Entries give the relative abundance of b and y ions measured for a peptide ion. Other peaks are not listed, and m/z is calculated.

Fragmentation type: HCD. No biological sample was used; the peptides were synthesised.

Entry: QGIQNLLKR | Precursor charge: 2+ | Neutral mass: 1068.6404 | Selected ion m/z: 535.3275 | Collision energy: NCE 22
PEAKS
(175.119, 1000) = y1;(186.087, 221) = b2;(299.171, 616) = b3;(303.214, 283) = y2;(386.245, 121) = y6 2+;(416.298, 324) = y3;(427.230, 126) = b4;(442.787, 404) = y7 2+;(471.298, 457) = y8 2+;(529.382, 258) = y4;
(643.425, 488) = y5;(654.357, 148) = b6;(771.484, 816) = y6;(884.568, 96) = y7;(895.536, 198) = b8;(941.589, 73) = y8

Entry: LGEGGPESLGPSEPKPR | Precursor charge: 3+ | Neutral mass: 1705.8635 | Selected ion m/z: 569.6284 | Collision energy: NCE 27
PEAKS
(171.113, 221) = b2;(175.119, 10) = y1;(249.163, 58) = y4 2+;(272.172, 45) = y2;(300.155, 108) = b3;(357.177, 42) = b4;(405.727, 103) = y7 2+;(414.198, 46) = b5;(434.238, 256) = y8 2+;(490.780, 122) = y9 2+;
(497.319, 154) = y4;(534.296, 185) = y10 2+;(598.817, 31) = y11 2+;(626.362, 22) = y5;(640.294, 10) = b7;(647.344, 590) = y12 2+;(675.854, 306) = y13 2+;(704.365, 835) = y14 2+;(713.394, 25) = y6;(727.326, 34) = b8;
(768.886, 319) = y15 2+;(797.397, 1000) = y16 2+;(810.447, 129) = y7;(840.410, 12) = b9;(867.468, 200) = y8;(897.431, 20) = b10;(980.552, 44) = y9;(1067.584, 39) = y10

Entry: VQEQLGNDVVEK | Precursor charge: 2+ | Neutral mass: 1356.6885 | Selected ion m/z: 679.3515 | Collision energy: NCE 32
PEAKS
(147.113, 130) = y1;(228.134, 904) = b2;(276.155, 228) = y2;(357.177, 234) = b3;(375.224, 310) = y3;(474.292, 191) = y4;(485.235, 145) = b4;(589.319, 108) = y5;(598.320, 72) = b5;(629.817, 14) = y11 2+;
(655.341, 9) = b6;(703.362, 124) = y6;(760.384, 1000) = y7;(873.468, 528) = y8;(884.411, 22) = b8;(1001.526, 196) = y9;(1130.569, 772) = y10;(1258.627, 18) = y11

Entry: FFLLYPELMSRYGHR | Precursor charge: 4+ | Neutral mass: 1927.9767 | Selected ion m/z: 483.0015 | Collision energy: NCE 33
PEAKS
(175.119, 264) = y1;(295.144, 574) = b2;(388.202, 82) = y6 2+;(408.228, 489) = b3;(415.877, 349) = y10 3+;(453.722, 370) = y7 2+;(470.231, 23) = y11 3+;(510.264, 711) = y8 2+;(521.312, 109) = b4;(532.263, 42) = y4;
(574.785, 654) = y9 2+;(623.311, 1000) = y10 2+;(684.376, 45) = b5;(704.843, 150) = y11 2+;(761.385, 89) = y12 2+

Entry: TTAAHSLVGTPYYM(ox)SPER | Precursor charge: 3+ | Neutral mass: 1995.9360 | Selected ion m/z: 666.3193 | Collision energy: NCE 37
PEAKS
(175.119, 549) = y1;(203.103, 174) = b2;(274.140, 62) = b3;(285.138, 19) = b6 2+;(304.162, 41) = y2;(318.145, 20) = y5 2+;(341.680, 20) = b7 2+;(345.177, 42) = b4;(391.214, 48) = b8 2+;(399.676, 77) = y6 2+;
(401.214, 440) = y3;(419.725, 17) = b9 2+;(481.208, 33) = y7 2+;(482.236, 372) = b5;(488.246, 894) = y4;(518.775, 18) = b11 2+;(529.734, 537) = y8 2+;(569.268, 718) = b6;(635.282, 686) = y5;(682.352, 527) = b7;
(781.420, 425) = b8;(798.345, 1000) = y6;(838.442, 316) = b9;(939.489, 191) = b10;(961.408, 550) = y7;(1058.461, 418) = y8;(1216.530, 27) = y10